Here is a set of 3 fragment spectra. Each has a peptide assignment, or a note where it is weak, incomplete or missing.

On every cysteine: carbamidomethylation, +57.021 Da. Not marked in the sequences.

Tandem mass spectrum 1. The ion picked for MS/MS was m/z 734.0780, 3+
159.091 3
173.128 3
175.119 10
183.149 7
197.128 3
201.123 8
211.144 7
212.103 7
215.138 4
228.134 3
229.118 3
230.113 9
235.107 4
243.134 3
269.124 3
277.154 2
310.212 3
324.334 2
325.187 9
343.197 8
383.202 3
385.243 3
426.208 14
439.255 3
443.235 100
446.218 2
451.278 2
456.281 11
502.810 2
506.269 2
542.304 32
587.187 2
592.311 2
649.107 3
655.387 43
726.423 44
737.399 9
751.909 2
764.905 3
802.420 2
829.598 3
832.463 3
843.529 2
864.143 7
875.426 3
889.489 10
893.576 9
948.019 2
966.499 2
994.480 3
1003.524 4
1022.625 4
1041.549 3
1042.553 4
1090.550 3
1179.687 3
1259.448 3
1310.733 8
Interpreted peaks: 175.119 [y1 +R], 443.235 [y4 +PGN], 542.304 [y5 +V], 655.387 [y6 +L], 726.423 [y7 +A], 889.489 [y8 +Y], 1003.524 [y9 +N], 230.113 [b3 +AAS], 343.197 [b4 +L], 456.281 [b5 +L], 893.576 [b9], 1022.625 [b10 +E], 1310.733 [b13 +SSN], 737.399 [b14^2 +Y], 426.208 [y4-NH3], 212.103 [b3-H2O], 325.187 [b4-H2O], 502.810 [b10-H2O^2], 173.128 [SL-CO internal], 183.149 [PL-CO internal], 197.128 [VP internal], 201.123 [SL internal], 211.144 [PL internal], 229.118 [VE internal], 235.107 [YA internal], 269.124 [PGN internal], 310.212 [PLV internal], 385.243 [ASLL internal], 439.255 [PLVE internal]
Sequences that fit:
* AASLLKPLVESSNYALVPGNR picked at isotope +1 - 0.99
PTMs: none
Calculated monoisotopic mass: 2198.2059 Da

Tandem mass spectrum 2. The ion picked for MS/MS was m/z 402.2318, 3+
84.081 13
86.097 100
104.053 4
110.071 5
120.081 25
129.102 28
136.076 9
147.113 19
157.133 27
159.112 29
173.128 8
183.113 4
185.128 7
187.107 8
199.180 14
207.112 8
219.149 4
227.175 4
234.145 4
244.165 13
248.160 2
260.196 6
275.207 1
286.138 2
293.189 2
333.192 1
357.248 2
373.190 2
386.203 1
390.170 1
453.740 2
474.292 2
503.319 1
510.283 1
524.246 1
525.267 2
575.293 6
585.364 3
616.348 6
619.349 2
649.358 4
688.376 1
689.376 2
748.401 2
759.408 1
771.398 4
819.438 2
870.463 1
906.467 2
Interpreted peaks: 147.113 [y1 +K], 275.207 [y2 +K], 748.401 [y6], 819.438 [y7 +A], 906.467 [y8 +S], 453.740 [y8^2], 510.283 [y9^2 +L], 185.128 [b2 +AI], 129.102 [y1-H2O], 157.133 [a2], 199.180 [IL-CO internal], 227.175 [IL internal], 84.081 [imm(K-NH3)], 86.097 [imm(L/I)]
Sequences that fit:
* AILSAACELKK picked at isotope +1 - 0.90
PTMs: only the fixed ones
Calculated monoisotopic mass: 1202.6693 Da

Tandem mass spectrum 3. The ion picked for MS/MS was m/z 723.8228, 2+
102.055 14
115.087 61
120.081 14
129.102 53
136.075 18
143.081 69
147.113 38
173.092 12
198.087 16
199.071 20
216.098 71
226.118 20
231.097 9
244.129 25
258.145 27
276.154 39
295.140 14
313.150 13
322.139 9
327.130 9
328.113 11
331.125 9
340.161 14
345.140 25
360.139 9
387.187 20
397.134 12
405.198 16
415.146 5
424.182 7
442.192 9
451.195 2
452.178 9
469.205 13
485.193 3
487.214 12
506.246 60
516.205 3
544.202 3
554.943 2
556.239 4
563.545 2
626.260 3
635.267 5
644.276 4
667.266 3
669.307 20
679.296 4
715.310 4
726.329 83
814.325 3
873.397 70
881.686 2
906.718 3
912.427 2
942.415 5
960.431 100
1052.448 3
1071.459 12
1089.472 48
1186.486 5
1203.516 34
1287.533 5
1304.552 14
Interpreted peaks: 147.113 [y1 +K], 276.154 [y2 +E], 405.198 [y3 +E], 506.246 [y4 +T], 669.307 [y5 +Y], 726.329 [y6 +G], 873.397 [y7 +F], 960.431 [y8 +S], 1089.472 [y9 +E], 1203.516 [y10 +N], 1304.552 [y11 +T], 143.081 [b2 +AA], 244.129 [b3 +T], 487.214 [b5 +NE], 129.102 [y1-H2O], 258.145 [y2-H2O], 387.187 [y3-H2O], 942.415 [y8-H2O], 1071.459 [y9-H2O], 1186.486 [y10-NH3], 1287.533 [y11-NH3], 644.276 [y11-NH3^2], 679.296 [y12-H2O^2], 226.118 [b3-H2O], 340.161 [b4-H2O], 469.205 [b5-H2O], 556.239 [b6-H2O], 115.087 [a2], 715.310 [p-NH3^2], 173.092 [AT internal], 198.087 [TN-H2O internal], 216.098 [TN internal], 231.097 [TE internal], 322.139 [GYT internal], 327.130 [TNE-H2O internal], 331.125 [NES internal], 345.140 [TNE internal], 360.139 [TEE internal], 102.055 [imm(E)], 120.081 [imm(F)], 136.075 [imm(Y)]
Sequences that fit:
* AATNESFGYTEEK - 0.75

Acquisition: Protease used: trypsin. Tandem mass spectra were obtained on Q Exactive HF.